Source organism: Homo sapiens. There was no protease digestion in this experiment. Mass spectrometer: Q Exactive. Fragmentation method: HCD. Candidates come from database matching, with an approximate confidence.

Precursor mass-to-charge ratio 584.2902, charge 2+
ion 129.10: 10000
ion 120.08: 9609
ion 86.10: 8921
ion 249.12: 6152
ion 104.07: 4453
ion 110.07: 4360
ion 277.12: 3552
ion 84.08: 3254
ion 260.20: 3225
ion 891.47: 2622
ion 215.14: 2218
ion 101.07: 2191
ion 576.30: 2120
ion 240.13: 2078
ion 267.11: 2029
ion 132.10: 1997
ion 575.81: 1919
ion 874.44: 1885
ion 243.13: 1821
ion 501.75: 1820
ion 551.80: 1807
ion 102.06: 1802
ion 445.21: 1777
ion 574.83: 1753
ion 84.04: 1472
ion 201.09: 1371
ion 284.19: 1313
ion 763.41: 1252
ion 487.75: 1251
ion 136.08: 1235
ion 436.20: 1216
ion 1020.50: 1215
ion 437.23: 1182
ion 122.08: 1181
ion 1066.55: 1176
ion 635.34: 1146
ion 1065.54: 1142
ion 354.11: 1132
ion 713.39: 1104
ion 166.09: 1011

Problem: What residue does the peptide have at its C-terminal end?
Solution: Leucine or isoleucine, symbol L/I.

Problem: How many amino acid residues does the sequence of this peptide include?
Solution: A total of 9 residues.

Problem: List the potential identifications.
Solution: FEQQM(ox)VEKL
Confidence: 99%

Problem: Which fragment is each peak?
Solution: 132.10: y1 +L; 260.20: y2 +K; 635.34: y5 +M(ox)VE; 763.41: y6 +Q; 891.47: y7 +Q; 1020.50: y8 +E; 277.12: b2 +FE; 874.44: y7-NH3; 437.23: y7-H2O²⁺; 501.75: y8-H2O²⁺; 249.12: a2; 84.04: imm(E-H2O); 84.08: imm(K-NH3); 86.10: imm(L/I); 101.07: imm(Q); 102.06: imm(E); 120.08: imm(F)

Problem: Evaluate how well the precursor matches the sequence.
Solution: +1.4 ppm, based on a calculated m/z of 584.2894.

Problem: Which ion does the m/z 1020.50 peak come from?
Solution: It is y8 at m/z 1020.50: the last 8 residues (EQQMVEKL), charge 1+.

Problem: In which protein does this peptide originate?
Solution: A-kinase anchor protein 13 (AKAP13, Q12802), residues 2030 to 2038.